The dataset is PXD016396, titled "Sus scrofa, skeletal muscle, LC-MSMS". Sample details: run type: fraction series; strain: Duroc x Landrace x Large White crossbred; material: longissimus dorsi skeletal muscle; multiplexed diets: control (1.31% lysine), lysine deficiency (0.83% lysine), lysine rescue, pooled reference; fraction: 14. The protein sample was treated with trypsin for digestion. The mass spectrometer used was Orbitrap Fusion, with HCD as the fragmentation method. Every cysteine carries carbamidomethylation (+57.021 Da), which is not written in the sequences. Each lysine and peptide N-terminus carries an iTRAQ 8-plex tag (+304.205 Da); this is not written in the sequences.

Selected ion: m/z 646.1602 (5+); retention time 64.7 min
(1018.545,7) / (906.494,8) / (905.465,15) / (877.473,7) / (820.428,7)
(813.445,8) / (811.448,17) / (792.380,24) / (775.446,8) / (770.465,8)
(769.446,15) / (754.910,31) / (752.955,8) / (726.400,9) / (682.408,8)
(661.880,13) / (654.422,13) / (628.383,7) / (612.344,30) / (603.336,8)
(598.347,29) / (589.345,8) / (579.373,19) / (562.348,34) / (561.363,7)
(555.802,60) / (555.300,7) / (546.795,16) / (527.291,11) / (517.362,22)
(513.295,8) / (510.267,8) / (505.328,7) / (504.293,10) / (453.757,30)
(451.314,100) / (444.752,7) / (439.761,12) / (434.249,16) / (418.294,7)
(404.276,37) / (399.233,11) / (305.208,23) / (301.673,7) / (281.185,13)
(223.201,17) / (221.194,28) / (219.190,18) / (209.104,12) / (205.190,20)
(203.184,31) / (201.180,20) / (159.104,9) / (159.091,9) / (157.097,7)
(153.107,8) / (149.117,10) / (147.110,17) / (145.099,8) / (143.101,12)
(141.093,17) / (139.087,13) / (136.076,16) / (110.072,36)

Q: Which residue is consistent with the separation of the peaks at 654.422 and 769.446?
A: Peak-to-peak difference 115.024; matches aspartate (D), residue mass 115.027.

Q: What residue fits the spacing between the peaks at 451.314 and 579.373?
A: They sit 128.059 apart, and that matches glutamine (Q) (residue mass 128.059).

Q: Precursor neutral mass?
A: A neutral mass of 3225.765 Da follows from (m/z − 1.00728) × 5.

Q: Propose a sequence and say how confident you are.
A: VIHDHFGIVEGLMTTVHAITATQK
Estimated probability: 0.99

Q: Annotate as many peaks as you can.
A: {"immonium H": 110.072, "int(HA)": 209.104, "b1": 404.276, "b5-H2O^2+": 444.752, "y1": 451.314, "b5^2+": 453.757, "b2": 517.362, "b6^2+": 527.291, "b7-H2O^2+": 546.795, "b7^2+": 555.802, "y2-H2O": 561.363, "y2-NH3": 562.348, "y2": 579.373, "b8-H2O^2+": 603.336, "b8^2+": 612.344, "b3": 654.422, "b9^2+": 661.880, "b10^2+": 726.400, "b11^2+": 754.910, "b4": 769.446, "b12^2+": 811.448, "b5": 906.494, "b16-H2O^2+": 1018.545}

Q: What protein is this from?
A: Glyceraldehyde-3-phosphate dehydrogenase (GAPDH, P00355), residues 161 to 184 (not unique: other genes encoding it, 4).

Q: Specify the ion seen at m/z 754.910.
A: That peak, m/z 754.910, is b11^2+: the first 11 residues (VIHDHFGIVEG), charge 2+.